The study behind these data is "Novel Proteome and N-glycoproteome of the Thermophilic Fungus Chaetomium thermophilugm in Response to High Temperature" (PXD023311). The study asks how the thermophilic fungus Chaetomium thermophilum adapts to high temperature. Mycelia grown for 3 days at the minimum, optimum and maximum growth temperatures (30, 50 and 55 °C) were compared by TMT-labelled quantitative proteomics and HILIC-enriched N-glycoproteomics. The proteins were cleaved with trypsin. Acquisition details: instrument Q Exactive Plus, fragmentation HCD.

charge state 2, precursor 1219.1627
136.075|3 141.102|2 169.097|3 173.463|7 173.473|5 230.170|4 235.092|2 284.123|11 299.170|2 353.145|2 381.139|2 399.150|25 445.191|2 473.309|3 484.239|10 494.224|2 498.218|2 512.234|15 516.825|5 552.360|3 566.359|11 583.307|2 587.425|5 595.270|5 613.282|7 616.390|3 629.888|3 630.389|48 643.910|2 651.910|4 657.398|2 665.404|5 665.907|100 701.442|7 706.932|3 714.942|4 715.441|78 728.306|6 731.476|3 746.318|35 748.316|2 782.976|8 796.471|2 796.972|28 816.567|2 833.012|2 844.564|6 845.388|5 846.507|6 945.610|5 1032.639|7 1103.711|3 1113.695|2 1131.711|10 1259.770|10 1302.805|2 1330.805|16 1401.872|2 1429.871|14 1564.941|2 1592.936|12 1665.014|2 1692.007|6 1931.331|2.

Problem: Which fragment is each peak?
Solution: 235.09 y2, 746.32 y7, 845.39 y8, 587.43 b1, 731.48 b3, 844.56 b4, 945.61 b5, 1032.64 b6, 1131.71 b7, 1259.77 b8, 1330.81 b9, 665.91 b9^2+, 1429.87 b10, 715.44 b10^2+, 1592.94 b11, 796.97 b11^2+, 1692.01 b12, 846.51 b12^2+, 445.19 y4-H2O, 728.31 y7-H2O, 1113.70 b7-H2O, 657.40 b9-NH3^2+, 706.93 b10-NH3^2+, 816.57 a4, 1103.71 a7, 1302.81 a9, 1401.87 a10, 1564.94 a11, 141.10 int(PA-CO), 169.10 int(PA), 284.12 int(PAD), 299.17 int(VQA), 399.15 int(PADD), 512.23 int(PADDL), 613.28 int(PADDLT), 136.08 imm. Y, 230.17 intact tag

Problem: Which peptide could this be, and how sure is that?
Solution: [+229.1629]-K[+229.1629]GSITSVQAVYVPADDLTD (high, 99%)

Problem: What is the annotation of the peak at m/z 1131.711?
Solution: m/z 1131.711 corresponds to b7, i.e. the first 7 residues (KGSITSV), charge 1+.

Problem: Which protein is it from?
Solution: ATP synthase subunit beta (CTHT_0006240, G0RYC9, Chaetomium thermophilum), residues 343 to 361.